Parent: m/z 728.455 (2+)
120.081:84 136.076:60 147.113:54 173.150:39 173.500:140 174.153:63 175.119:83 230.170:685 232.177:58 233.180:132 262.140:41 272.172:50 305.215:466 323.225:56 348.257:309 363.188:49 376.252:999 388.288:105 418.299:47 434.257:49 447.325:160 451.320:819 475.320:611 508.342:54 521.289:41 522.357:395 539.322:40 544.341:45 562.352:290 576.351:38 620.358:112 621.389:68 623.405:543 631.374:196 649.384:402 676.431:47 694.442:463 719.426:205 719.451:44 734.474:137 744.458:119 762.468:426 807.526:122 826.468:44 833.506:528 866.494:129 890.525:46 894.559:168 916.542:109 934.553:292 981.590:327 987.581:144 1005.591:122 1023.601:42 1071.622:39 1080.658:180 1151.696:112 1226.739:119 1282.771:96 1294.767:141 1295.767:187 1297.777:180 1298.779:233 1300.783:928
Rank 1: [TMTpro]-AVSSLATAK[TMTpro]
Certainty: firm, 99%
Elemental formula: C52[13C]14H116N12[15N]4O19; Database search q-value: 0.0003; Order not shown by the fragments: none
Annotated peaks: 305.215 cleaved tag, 348.257 a1, 376.252 b1, 447.325 a2, 451.320 y1, 475.320 b2, 522.357 y2, 544.341 b3-H2O, 562.352 b3, 621.389 a4, 623.405 y3, 631.374 b4-H2O, 649.384 b4, 676.431 y4-H2O, 694.442 y4, 719.451 p-H2O 2+, 734.474 a5, 744.458 b5-H2O, 762.468 b5, 807.526 y5, 833.506 b6, 894.559 y6, 916.542 b7-H2O, 934.553 b7, 981.590 y7, 987.581 b8-H2O, 1005.591 b8, 1080.658 y8

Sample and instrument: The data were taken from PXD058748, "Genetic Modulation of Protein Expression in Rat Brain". The sample comes from Rattus norvegicus. Proteolysis: trypsin. Instrument: Orbitrap Fusion, HCD.